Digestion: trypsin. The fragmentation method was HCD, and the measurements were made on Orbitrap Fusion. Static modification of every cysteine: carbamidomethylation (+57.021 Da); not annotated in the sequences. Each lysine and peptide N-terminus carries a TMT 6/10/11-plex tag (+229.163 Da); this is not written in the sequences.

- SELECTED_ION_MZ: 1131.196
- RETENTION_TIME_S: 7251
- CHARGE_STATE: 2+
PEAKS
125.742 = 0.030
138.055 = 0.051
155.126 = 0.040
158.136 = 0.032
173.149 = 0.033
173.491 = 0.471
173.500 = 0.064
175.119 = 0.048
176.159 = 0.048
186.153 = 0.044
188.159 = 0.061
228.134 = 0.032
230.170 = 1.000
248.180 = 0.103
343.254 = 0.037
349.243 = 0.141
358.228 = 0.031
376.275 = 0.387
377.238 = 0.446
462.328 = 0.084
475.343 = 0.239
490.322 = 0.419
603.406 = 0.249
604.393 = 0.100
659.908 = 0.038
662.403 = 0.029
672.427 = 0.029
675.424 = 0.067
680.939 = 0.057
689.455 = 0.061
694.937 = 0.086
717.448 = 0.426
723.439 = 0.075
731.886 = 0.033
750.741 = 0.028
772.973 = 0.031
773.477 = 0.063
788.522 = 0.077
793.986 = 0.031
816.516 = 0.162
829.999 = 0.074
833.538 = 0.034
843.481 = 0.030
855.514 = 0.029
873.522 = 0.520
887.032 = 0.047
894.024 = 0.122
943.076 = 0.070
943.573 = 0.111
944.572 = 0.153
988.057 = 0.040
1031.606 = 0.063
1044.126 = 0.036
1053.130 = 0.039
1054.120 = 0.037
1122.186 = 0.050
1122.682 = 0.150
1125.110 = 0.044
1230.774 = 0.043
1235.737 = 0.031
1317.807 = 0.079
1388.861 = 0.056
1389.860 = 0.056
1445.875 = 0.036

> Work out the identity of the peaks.
LN internal = 228.134 | whole tag = 230.170 | a1 = 349.243 | y1 = 376.275 | b1 = 377.238 | a2 = 462.328 | y2 = 475.343 | b2 = 490.322 | b3 = 603.406 | VQSK internal = 672.427 | y4 = 675.424 | a4 = 689.455 | b8 2+ = 694.937 | b4 = 717.448 | y9 2+ = 723.439 | y10 2+ = 772.973 | a5 = 788.522 | b10 2+ = 793.986 | b5 = 816.516 | y11 2+ = 829.999 | y6-H2O = 855.514 | y6 = 873.522 | b12 2+ = 894.024 | y13 2+ = 943.076 | y13 2+ isotope = 943.573 | b6 = 944.572 | b7 = 1031.606 | precursor-H2O 2+ = 1122.186 | precursor-NH3 2+ = 1122.682 | y7 = 1230.774 | y8 = 1317.807 | b8 = 1388.861 | b8 isotope = 1389.860 | y9 = 1445.875

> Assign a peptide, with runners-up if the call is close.
1. FILNVQSKPTAEVK (prob. 0.99)

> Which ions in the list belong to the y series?
y1, y2, y4, y6, y7, y8, y9, y10, y11 and y13.

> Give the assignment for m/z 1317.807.
m/z 1317.807 = y8; the last 8 residues (SKPTAEVK), charge 1+.

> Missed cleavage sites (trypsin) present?
None were missed.